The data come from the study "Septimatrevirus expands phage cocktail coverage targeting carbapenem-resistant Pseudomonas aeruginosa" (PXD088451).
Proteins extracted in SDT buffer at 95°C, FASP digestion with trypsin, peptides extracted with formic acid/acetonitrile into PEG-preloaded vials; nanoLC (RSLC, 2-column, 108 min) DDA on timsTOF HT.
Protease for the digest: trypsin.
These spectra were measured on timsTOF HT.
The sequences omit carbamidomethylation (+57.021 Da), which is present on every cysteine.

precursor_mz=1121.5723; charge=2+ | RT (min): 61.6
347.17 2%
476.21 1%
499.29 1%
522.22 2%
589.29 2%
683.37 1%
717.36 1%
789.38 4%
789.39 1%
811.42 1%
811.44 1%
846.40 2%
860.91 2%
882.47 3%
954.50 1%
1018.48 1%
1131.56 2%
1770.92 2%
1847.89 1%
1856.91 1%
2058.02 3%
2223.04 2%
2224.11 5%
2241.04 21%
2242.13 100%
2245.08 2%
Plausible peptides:
1) IAELAGQQAAGTLTAEQLEN[+0.9840]GR: 85%
Theoretical neutral mass: 2241.1237 Da; Precursor mass error: +2.8 ppm; Backbone bonds with an ion: 11 of 21; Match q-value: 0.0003; Observed mass: 2241.130 Da
Matched peaks:
347.17 2% <y3>
476.21 1% <y4>
499.29 1% <n/a>
522.22 2% <n/a>
589.29 2% <y5>
683.37 1% <b7>
717.36 1% <y6>
789.38 4% <n/a>
789.39 1% <n/a>
811.42 1% <n/a>
811.44 1% <b8>
846.40 2% <y7>
860.91 2% <n/a>
882.47 3% <b9>
954.50 1% <n/a>
1018.48 1% <y9>
1131.56 2% <y10>
1770.92 2% <n/a>
1847.89 1% <n/a>
1856.91 1% <n/a>
2058.02 3% <y20>
2223.04 2% <n/a>
2224.11 5% <n/a>
2241.04 21% <n/a>
2242.13 100% <precursor>
2245.08 2% <n/a>